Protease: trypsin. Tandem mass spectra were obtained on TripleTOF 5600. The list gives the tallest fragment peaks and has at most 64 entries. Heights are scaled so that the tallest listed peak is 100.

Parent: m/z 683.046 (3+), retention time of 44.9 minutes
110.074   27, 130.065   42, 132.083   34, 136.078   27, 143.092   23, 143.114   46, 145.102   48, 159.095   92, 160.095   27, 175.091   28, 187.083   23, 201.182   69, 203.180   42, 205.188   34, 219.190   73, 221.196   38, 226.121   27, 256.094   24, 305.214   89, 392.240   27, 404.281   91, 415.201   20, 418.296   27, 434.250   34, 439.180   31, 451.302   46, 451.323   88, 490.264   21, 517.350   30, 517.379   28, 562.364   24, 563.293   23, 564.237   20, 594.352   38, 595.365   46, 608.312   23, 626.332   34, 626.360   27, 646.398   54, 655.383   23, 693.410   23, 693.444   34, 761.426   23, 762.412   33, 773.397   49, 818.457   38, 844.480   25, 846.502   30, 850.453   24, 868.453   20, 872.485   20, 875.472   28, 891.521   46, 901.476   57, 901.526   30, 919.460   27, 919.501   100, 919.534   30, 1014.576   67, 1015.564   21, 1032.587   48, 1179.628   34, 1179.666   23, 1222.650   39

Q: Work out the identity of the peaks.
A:
y1 +K(itraq8) 451.323
y3 +GS 595.365
y6 +FWS 1015.564
b1 +(itraq8)-V 404.281
b3 +LE 646.398
b4 +D 761.426
b5 +G 818.457
b6 +T 919.501
b7 +L 1032.587
b8 +F 1179.666
b6-H2O 901.476
b7-H2O 1014.576
whole tag 305.214

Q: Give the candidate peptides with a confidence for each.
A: (itraq8)-VLEDGTLFWSGSK(itraq8) 0.99

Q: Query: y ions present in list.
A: y1, y3 and y6.

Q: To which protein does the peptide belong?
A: Ubiquitin-like modifier-activating enzyme 7 (UBE1L, G3XKQ8), residues 695 to 707 (shared; other genes: 1).